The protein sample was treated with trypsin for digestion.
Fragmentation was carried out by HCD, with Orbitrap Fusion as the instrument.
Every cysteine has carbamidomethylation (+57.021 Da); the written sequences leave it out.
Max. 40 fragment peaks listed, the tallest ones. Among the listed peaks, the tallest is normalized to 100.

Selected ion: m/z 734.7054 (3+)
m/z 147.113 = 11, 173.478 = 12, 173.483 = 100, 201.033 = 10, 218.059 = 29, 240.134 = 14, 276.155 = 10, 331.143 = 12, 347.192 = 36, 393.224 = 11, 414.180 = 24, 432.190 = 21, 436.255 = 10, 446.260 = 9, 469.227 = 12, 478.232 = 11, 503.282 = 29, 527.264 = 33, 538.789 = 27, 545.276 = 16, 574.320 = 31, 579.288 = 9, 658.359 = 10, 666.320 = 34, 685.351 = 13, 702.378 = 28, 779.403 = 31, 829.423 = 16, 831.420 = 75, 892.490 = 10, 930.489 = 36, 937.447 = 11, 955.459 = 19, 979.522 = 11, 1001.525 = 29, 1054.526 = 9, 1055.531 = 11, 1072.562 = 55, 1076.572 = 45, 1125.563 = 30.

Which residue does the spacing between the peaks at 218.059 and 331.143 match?
The difference is 113.084, which corresponds to leucine or isoleucine (L/I), residue mass 113.084.

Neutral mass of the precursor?
2201.094 Da, calculated as (m/z − 1.00728) × 3.

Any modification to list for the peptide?
Nope.

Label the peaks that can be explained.
y1 +K	147.113
y2 +E	276.155
y3 +A	347.192
y4 +V	446.260
y5 +G	503.282
y6 +A	574.320
y7 +Q	702.378
y8 +E	831.420
y9 +V	930.489
y10 +A	1001.525
y11 +A	1072.562
b2 +GC	218.059
b3 +I	331.143
b4 +T	432.190
b5 +I	545.276
b6 +I	658.359
b9 +GGG	829.423
y7-NH3	685.351
y11-NH3	1055.531
b4-H2O	414.180
b5-H2O	527.264

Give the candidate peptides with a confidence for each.
GCITIIGGGDSVAAVEQAGVAEK - 99%
Another precursor seems to contribute: SAGQDRPAATVAPSILSADFAR [z=3] - y3 393.224, y5 579.288, y6 666.320, y7 779.403, y8 892.490, b10 955.459, y9 979.522, b11 1054.526, y10 1076.572, b12 1125.563